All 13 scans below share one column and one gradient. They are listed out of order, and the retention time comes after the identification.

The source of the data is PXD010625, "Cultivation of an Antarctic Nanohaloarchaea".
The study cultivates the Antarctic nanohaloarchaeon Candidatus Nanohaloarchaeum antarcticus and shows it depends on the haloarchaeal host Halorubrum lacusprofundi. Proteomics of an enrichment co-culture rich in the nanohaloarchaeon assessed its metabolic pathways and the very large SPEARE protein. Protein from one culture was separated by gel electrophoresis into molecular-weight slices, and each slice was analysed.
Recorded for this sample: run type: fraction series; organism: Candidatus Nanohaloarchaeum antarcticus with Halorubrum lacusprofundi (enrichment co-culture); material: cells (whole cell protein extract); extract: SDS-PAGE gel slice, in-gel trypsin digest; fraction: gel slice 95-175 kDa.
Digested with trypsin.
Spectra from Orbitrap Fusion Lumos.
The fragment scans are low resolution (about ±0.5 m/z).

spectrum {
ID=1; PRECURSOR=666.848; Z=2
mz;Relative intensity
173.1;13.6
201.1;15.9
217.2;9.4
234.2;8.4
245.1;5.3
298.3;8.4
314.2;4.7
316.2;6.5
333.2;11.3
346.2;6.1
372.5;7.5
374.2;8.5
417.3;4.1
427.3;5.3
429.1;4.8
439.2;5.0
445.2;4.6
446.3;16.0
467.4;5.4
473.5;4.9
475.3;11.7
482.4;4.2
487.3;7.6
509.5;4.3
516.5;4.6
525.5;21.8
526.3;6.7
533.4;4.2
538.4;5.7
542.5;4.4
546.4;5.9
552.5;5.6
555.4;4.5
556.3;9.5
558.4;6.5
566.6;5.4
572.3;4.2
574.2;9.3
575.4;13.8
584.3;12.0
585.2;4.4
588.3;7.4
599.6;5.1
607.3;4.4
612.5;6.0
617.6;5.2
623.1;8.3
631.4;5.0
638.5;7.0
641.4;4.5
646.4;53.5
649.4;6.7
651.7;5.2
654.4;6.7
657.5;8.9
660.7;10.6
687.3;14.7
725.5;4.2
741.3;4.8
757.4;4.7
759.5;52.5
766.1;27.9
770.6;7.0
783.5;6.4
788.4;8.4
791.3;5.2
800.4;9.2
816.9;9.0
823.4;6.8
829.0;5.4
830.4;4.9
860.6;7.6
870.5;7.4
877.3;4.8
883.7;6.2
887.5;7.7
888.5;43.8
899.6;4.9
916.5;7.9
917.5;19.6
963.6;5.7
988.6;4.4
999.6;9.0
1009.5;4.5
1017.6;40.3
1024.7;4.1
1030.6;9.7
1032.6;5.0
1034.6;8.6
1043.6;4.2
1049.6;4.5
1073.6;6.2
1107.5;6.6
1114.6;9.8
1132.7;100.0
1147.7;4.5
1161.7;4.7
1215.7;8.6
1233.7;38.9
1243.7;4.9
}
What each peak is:
mz,ion
234.2,y2 +SK
333.2,y3 +V
446.3,y4 +I
575.4,y5 +E
646.4,y6 +A
759.5,y7 +I
888.5,y8 +E
1017.6,y9 +E
1132.7,y10 +D
1233.7,y11 +T
201.1,b2 +VT
445.2,b4 +DE
574.2,b5 +E
687.3,b6 +I
887.5,b8 +AE
217.2,y2-NH3
870.5,y8-H2O
999.6,y9-H2O
1114.6,y10-H2O
1215.7,y11-H2O
298.3,b3-H2O
556.3,b5-H2O
173.1,a2
Peptide call: VTDEEIAEIVSK (99%)
Eluted at 33.1 min

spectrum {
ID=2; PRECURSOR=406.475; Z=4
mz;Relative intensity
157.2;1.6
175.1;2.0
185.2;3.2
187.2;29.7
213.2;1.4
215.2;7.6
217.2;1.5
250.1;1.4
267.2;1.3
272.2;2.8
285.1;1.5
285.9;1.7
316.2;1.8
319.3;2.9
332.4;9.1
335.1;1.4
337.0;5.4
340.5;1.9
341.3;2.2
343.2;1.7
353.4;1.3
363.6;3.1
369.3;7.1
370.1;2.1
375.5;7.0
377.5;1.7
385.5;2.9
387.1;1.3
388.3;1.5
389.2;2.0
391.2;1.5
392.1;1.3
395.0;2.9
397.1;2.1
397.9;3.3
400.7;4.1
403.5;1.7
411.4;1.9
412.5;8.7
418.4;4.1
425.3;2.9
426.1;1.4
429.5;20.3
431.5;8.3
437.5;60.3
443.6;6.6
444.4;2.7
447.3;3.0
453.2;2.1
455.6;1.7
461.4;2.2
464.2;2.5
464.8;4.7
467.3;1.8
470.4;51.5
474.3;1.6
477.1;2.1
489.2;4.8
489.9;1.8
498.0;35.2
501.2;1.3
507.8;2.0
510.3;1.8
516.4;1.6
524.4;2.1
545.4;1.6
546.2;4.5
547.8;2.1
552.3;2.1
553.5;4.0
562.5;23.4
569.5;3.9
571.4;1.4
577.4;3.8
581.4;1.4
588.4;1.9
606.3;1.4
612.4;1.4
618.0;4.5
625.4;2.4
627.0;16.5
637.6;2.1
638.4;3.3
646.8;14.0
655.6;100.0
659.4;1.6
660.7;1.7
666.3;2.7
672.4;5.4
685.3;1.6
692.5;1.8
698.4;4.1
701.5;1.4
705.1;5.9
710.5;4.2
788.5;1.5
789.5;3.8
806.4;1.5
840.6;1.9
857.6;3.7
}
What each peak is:
mz,ion
272.2,y2 +PR
672.4,y5 +PFR
857.6,y7 +GK
429.5,y7 2+
498.0,y8 2+ +H
332.4,y8 3+
562.5,y9 2+ +E
627.0,y10 2+ +E
655.6,y11 2+ +G
437.5,y11 3+
705.1,y12 2+ +V
470.4,y12 3+
215.2,b2 +TL
412.5,b8 2+
187.2,a2
646.8,y11-H2O 2+ or y11-NH3 2+
Peptide call: TLVGEEHGKPFRPR (99%)
Eluted at 22.9 min

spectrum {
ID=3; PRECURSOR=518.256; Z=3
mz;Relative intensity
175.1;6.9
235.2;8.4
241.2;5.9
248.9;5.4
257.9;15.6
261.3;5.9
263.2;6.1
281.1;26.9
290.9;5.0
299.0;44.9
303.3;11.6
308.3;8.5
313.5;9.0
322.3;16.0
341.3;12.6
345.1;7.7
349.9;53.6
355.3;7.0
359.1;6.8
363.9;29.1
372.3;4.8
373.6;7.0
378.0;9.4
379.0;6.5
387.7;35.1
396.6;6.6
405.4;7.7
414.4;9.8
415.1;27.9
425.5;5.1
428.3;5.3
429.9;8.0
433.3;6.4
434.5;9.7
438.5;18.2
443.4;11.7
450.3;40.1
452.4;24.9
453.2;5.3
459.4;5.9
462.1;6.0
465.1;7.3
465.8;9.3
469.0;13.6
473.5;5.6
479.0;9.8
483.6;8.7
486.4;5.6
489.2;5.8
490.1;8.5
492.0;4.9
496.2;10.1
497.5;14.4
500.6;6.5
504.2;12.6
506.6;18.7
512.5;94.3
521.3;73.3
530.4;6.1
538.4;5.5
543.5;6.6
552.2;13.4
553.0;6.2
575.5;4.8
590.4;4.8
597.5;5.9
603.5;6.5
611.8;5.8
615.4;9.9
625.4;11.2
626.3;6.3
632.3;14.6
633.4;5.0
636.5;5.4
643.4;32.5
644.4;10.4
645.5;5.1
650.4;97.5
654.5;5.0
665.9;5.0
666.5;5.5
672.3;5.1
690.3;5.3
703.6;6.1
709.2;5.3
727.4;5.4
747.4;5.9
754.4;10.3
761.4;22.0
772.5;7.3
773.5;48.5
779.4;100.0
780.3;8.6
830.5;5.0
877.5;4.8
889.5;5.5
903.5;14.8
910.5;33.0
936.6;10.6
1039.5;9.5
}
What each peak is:
mz,ion
175.1,y1 +R
303.3,y2 +Q
450.3,y3 +F
521.3,y4 +A
650.4,y5 +E
779.4,y6 +E
910.5,y7 +M
1039.5,y8 +E
257.9,b4 2+
643.4,b5 +E
322.3,b5 2+
387.7,b6 2+ +M
903.5,b7 +E
452.4,b7 2+
552.2,b9 2+ +EA
632.3,y5-H2O
761.4,y6-H2O
443.4,b7-H2O 2+
615.4,a5
512.5,prec-H2O 3+
644.4,b5 13C
780.3,y6 13C
Peptide call: TRKQEMEEAFQR (99%)
Eluted at 23.4 min

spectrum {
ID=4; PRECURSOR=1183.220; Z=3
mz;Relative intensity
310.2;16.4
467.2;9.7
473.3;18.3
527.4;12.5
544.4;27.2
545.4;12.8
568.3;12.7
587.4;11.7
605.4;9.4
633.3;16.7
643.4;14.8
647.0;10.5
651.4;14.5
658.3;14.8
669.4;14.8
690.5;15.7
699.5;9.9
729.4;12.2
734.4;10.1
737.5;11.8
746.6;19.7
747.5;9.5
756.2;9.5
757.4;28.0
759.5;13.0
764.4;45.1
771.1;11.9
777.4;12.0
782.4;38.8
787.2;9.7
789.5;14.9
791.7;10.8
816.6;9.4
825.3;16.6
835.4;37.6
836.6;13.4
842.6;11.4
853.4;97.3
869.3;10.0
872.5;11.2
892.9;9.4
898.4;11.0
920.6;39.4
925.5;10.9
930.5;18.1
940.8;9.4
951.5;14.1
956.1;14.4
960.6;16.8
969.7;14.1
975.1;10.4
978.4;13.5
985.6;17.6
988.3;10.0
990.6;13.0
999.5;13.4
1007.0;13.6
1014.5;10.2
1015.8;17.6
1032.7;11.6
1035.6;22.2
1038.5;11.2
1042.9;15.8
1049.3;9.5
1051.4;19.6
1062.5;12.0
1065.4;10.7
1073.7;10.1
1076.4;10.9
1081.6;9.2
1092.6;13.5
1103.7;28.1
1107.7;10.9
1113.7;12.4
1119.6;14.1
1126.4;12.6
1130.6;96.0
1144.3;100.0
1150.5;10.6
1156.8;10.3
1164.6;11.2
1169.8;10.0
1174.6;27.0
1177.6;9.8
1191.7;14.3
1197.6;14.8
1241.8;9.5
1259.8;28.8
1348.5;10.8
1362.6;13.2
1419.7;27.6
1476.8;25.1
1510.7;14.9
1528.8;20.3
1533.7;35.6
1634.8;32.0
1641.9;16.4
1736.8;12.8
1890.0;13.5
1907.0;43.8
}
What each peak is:
mz,ion
310.2,y2 +YK
473.3,y3 +Y
544.4,y4 +A
643.4,y5 +V
757.4,y6 +N
920.6,y7 +Y
1130.6,y9 +PI
1259.8,y10 +E
1419.7,y11 +C(cam)
1476.8,y12 +G
1533.7,y13 +G
1634.8,y14 +T
925.5,y16 2+ +NT
1907.0,y17 +G
1119.6,y20 2+ +SMI
1348.5,y25 2+
467.2,b4
568.3,b5 +T
669.4,b6 +T
782.4,b7 +I
853.4,b8 +A
605.4,b12 2+
699.5,b14 2+ +TS
1528.8,b15 +M
1641.9,b16 +I
1065.4,b22 2+
651.4,b6-H2O
764.4,b7-H2O
835.4,b8-H2O
1191.7,b12-H2O
1177.6,prec-H2O 3+
545.4,y4 13C
836.6,b8-H2O 13C
Peptide call: NHNTTTIAPTGTTSMIGNTTGGC(cam)EPIYNVAYYK (99%)
Eluted at 33.5 min

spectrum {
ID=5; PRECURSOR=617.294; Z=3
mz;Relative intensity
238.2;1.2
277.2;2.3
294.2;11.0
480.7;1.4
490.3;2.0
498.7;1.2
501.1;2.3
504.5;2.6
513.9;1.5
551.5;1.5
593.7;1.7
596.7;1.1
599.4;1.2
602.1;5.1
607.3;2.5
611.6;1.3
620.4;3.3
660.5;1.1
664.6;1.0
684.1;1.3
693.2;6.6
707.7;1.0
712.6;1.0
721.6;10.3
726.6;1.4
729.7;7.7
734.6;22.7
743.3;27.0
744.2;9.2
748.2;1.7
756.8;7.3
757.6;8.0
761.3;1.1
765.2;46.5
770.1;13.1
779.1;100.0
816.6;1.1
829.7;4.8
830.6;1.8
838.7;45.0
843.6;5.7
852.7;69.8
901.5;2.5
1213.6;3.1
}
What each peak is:
mz,ion
294.2,y2 +FQ
620.4,y6
501.1,b8 2+
693.2,b12 2+
743.3,b13 2+ +T
779.1,b14 2+ +A
852.7,b15 2+ +F
277.2,y2-NH3
1213.6,b10-NH3
734.6,b13-H2O 2+
770.1,b14-H2O 2+
Peptide call: RSEVNREETEPGTAFQ (99%)
Eluted at 24.4 min

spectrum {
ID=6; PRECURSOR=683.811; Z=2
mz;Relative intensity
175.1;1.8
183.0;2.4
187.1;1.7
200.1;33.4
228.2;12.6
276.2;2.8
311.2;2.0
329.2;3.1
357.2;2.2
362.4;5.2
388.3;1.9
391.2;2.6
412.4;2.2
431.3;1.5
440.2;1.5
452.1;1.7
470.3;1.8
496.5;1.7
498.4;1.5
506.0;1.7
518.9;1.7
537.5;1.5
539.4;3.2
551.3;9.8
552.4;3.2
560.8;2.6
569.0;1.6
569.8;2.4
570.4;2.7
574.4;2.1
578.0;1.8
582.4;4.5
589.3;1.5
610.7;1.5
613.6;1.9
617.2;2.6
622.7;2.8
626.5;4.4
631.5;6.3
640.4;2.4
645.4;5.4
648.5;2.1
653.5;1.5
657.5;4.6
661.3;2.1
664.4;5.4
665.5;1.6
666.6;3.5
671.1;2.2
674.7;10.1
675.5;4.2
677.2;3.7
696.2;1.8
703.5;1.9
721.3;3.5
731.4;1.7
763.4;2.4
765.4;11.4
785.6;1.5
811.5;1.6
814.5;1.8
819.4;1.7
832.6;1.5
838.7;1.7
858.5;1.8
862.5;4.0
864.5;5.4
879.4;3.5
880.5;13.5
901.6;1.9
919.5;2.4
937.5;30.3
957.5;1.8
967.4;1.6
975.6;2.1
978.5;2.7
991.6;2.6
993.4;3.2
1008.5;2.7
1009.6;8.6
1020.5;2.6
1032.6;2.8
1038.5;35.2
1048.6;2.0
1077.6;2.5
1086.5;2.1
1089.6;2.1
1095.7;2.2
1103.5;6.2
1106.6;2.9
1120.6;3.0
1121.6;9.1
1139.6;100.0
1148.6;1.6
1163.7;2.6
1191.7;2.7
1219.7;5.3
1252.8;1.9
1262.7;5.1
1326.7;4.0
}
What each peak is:
mz,ion
276.2,y2 +EK
391.2,y3 +D
551.3,y4 +C(cam)
664.4,y5 +L
765.4,y6 +T
880.5,y7 +D
937.5,y8 +G
1038.5,y9 +T
1139.6,y10 +T
570.4,y10 2+
228.2,b2 +NI
329.2,b3 +T
1020.5,y9-H2O
1121.6,y10-H2O
311.2,b3-H2O
412.4,b4-H2O
200.1,a2
674.7,prec-H2O 2+
552.4,y4 13C
665.5,y5 13C
Peptide call: NITTGDTLC(cam)DEK (99%)
Eluted at 25.2 min

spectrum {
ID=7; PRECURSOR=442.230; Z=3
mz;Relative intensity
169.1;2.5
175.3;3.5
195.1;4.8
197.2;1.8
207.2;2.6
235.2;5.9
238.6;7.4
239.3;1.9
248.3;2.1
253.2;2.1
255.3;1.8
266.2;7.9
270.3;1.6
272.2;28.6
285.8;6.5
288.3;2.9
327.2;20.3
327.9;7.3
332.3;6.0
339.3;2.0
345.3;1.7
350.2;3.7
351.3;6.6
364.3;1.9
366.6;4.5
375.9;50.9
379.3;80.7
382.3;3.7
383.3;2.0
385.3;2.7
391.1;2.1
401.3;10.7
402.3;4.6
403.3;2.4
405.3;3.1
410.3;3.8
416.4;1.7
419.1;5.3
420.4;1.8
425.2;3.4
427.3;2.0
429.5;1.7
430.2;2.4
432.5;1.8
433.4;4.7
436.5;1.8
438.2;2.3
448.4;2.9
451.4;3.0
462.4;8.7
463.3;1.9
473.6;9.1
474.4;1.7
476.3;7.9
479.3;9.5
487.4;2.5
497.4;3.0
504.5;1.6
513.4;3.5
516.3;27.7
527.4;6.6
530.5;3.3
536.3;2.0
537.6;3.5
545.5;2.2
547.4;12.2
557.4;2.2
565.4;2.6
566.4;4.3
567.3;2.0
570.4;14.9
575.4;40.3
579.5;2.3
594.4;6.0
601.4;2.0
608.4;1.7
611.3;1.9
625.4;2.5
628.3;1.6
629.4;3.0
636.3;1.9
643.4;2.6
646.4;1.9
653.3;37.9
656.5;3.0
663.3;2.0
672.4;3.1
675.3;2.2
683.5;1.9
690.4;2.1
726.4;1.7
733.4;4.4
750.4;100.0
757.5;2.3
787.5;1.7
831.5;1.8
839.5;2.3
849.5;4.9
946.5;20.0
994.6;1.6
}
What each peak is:
mz,ion
175.3,y1 +R
272.2,y2 +P
401.3,y3 +E
516.3,y4 +D
653.3,y5 +H
327.2,y5 2+
750.4,y6 +P
375.9,y6 2+
849.5,y7 +V
425.2,y7 2+
946.5,y8 +P
473.6,y8 2+
594.4,y11 2+ +GAL
195.1,b2 +HG
266.2,b3 +A
379.3,b4 +L
476.3,b5 +P
575.4,b6 +V
288.3,b6 2+
672.4,b7 +P
405.3,b8 2+ +H
527.4,b10 2+ +DE
547.4,a6
Peptide call: HGALPVPHDEPR (99%)
Eluted at 23.4 min

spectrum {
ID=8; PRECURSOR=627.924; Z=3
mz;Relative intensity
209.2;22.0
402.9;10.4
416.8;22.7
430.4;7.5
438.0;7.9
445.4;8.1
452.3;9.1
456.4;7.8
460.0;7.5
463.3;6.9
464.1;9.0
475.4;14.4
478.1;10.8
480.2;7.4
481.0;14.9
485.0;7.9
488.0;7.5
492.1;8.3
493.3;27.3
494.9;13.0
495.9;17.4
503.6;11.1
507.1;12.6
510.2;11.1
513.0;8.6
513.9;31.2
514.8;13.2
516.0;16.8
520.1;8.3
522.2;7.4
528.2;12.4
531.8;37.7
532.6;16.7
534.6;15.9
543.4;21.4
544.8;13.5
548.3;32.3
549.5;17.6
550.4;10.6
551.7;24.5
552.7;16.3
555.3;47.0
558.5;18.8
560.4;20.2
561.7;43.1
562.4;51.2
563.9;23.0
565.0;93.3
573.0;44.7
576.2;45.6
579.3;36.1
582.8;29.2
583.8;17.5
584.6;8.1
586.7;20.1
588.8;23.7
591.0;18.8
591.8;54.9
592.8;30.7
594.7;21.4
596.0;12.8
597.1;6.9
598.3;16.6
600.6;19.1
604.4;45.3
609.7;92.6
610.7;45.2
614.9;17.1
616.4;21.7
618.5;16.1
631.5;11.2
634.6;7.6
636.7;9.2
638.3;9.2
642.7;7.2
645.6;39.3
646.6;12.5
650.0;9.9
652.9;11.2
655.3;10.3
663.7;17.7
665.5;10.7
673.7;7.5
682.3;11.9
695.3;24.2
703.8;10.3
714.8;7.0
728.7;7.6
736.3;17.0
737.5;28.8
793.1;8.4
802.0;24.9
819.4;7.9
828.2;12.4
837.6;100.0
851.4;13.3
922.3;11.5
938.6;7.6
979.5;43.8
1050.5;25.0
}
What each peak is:
mz,ion
493.3,y5
665.5,y7 +GD
736.3,y8 +A
851.4,y9 +D
922.3,y10 +A
979.5,y11 +G
1050.5,y12 +A
737.5,y17 2+
837.6,y19 2+ +AE
604.4,y20 3+ +H
209.2,b2 +AH
416.8,b9 2+
452.3,b10 2+ +A
481.0,b11 2+ +G
609.7,b14 2+ +ADA
579.3,b20 3+
565.0,b13-H2O 2+
695.3,b8 or b16 2+
802.0,y18 2+ or b19-H2O 2+
Peptide call: AHAEGGGDHAGADAGDSGSDK (99%)
Eluted at 17.2 min

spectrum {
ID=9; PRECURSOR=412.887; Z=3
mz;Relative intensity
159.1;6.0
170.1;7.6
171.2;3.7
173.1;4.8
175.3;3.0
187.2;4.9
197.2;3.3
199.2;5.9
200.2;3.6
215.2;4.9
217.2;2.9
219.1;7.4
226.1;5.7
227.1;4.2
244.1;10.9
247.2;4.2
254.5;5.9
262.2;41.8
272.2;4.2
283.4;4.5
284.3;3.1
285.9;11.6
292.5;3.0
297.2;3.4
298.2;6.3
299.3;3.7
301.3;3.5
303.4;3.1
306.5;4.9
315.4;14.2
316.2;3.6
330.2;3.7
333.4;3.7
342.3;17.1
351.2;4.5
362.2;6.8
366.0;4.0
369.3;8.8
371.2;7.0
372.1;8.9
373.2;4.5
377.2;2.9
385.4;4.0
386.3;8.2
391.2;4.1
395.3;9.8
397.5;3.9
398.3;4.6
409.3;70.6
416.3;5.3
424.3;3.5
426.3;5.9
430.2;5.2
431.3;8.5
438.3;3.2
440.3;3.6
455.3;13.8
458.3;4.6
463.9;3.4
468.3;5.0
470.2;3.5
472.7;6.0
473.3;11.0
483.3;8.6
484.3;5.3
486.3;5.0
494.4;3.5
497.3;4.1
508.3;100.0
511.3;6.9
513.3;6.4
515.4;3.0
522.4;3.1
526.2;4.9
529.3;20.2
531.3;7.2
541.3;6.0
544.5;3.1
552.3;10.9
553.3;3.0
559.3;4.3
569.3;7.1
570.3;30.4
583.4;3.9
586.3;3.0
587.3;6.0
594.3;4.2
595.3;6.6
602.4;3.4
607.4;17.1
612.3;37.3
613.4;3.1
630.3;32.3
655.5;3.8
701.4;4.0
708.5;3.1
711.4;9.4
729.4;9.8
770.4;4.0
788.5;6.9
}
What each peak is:
mz,ion
262.2,y2 +DK
409.3,y3 +F
508.3,y4 +V
607.4,y5 +V
708.5,y6 +T
529.3,b5
630.3,b6 +T
729.4,b7 +V
244.1,y2-H2O
612.3,b6-H2O
711.4,b7-H2O
386.3,a4
613.4,b6-H2O 13C
Peptide call: AKDVDTVVFDK (99%)
Eluted at 26.9 min

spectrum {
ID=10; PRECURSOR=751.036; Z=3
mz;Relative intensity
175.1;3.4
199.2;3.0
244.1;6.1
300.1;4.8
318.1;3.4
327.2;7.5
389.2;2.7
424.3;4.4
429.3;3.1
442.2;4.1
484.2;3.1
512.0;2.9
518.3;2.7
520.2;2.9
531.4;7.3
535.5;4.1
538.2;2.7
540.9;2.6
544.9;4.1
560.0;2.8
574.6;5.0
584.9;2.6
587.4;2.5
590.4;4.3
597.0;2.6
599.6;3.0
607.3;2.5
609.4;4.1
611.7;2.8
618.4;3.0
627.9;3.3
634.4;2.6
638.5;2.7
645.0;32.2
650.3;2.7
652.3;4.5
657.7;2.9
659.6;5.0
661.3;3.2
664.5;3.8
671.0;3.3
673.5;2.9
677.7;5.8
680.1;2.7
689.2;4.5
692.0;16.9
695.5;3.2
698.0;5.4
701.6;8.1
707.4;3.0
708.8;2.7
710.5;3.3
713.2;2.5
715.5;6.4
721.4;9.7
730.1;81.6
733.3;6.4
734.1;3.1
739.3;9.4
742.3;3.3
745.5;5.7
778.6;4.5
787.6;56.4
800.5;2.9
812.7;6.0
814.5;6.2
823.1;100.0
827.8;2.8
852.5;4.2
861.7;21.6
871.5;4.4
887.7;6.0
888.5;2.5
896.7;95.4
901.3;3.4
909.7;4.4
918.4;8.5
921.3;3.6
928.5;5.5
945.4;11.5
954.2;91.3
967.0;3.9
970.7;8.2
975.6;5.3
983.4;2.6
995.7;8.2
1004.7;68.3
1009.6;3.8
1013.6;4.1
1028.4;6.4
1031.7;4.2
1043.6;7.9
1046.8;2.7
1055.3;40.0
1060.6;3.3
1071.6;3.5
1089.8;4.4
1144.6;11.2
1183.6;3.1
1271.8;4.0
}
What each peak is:
mz,ion
175.1,y1 +R
531.4,y4 +RLS
645.0,y12 2+
701.6,y13 2+ +I
730.1,y14 2+ +G
787.6,y15 2+ +D
823.1,y16 2+ +A
896.7,y17 2+ +F
954.2,y18 2+ +D
1004.7,y19 2+ +T
1055.3,y20 2+ +T
607.3,b6
970.7,y9-NH3
995.7,b20 2+ or y19-H2O 2+
Peptide call: AATTDFADGIAETVAGNDRLSR (99%)
Eluted at 34.9 min

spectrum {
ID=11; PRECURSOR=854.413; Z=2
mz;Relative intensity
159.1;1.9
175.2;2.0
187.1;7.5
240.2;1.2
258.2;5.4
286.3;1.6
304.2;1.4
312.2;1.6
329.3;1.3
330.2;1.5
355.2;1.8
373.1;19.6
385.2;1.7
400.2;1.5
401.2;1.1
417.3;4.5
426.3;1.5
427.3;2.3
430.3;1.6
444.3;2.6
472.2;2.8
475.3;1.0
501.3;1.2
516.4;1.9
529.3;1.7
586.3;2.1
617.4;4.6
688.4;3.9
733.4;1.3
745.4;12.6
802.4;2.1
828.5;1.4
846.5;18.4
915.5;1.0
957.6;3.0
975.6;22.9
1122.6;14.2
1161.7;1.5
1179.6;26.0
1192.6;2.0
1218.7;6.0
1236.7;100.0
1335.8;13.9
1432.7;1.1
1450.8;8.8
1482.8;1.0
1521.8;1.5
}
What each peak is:
mz,ion
175.2,y1 +R
304.2,y2 +E
417.3,y3 +L
516.4,y4 +V
617.4,y5 +T
688.4,y6 +A
745.4,y7 +G
846.5,y8 +T
975.6,y9 +E
1122.6,y10 +F
1179.6,y11 +G
1236.7,y12 +G
1335.8,y13 +V
1450.8,y14 +D
187.1,b2 +DA
258.2,b3 +A
373.1,b4 +D
472.2,b5 +V
529.3,b6 +G
586.3,b7 +G
1192.6,b13
828.5,y8-H2O
957.6,y9-H2O
1161.7,y11-H2O
1218.7,y12-H2O
1432.7,y14-H2O
355.2,b4-H2O
159.1,a2
444.3,a5
Peptide call: DAADVGGFETGATVLER (99%)
Eluted at 33.4 min

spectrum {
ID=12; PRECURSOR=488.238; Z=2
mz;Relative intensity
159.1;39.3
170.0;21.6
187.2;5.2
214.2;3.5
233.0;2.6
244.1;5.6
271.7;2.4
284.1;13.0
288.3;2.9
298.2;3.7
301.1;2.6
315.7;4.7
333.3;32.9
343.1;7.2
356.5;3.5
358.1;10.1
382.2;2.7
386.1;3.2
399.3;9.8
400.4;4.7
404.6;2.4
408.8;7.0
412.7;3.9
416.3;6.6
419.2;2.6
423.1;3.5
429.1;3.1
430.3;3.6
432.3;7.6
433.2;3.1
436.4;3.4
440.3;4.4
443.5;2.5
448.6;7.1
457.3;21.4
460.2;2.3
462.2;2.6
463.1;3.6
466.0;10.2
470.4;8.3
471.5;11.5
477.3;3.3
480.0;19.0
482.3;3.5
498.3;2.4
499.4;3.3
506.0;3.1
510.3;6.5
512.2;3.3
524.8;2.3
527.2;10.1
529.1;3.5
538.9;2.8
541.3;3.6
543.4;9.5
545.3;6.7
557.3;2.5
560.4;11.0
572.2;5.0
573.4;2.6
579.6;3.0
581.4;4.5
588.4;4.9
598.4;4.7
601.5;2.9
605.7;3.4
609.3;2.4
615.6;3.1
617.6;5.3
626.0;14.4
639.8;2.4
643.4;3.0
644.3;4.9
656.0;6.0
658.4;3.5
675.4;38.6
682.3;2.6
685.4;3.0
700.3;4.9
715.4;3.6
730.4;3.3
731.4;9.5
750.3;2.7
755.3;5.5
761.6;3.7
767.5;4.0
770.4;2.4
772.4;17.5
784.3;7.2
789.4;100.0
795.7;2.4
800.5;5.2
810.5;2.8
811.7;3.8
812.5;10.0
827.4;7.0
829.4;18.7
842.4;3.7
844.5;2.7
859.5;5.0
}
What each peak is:
mz,ion
333.3,y2 +WK
432.3,y3 +V
560.4,y4 +Q
675.4,y5 +D
789.4,y6 +N
301.1,b2 +WN
416.3,b3 +D
643.4,b5 +QV
829.4,b6 +W
543.4,y4-NH3
772.4,y6-NH3
284.1,b2-NH3
399.3,b3-NH3
527.2,b4-NH3
433.2,y3 13C
Peptide call: WNDQVWK (99%)
Eluted at 29.8 min

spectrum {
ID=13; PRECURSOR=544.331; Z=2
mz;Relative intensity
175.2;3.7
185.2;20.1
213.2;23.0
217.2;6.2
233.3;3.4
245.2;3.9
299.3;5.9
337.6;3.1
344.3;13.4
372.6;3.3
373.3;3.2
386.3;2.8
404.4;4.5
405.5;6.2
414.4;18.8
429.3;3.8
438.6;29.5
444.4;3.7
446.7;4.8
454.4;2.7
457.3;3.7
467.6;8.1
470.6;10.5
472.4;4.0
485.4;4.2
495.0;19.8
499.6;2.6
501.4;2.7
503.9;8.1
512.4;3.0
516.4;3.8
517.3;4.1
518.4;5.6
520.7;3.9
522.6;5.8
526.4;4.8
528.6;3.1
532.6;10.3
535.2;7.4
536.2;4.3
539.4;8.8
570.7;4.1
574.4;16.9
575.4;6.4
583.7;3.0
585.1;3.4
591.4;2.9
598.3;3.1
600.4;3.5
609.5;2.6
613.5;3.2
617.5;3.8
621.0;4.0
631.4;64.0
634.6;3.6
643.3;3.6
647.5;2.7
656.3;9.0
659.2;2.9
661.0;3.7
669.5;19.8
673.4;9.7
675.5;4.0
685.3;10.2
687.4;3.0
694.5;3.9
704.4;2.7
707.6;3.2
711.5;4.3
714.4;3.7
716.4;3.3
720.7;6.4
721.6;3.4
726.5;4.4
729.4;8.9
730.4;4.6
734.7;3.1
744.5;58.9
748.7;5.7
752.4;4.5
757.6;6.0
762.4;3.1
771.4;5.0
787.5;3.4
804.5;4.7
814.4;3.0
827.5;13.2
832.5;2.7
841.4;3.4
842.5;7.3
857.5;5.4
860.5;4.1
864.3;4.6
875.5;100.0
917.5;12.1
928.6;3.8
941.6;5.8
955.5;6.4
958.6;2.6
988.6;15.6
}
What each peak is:
mz,ion
517.3,y4
574.4,y5 +G
631.4,y6 +G
744.5,y7 +I
875.5,y8 +M
438.6,y8 2+
988.6,y9 +L
495.0,y9 2+
213.2,b2 +VL
344.3,b3 +M
457.3,b4 +I
941.6,b9
386.3,y3-H2O
726.5,y7-H2O
857.5,y8-H2O
185.2,a2
575.4,y5 13C
Peptide call: VLMIGGLKEK (99%)
Eluted at 29.2 min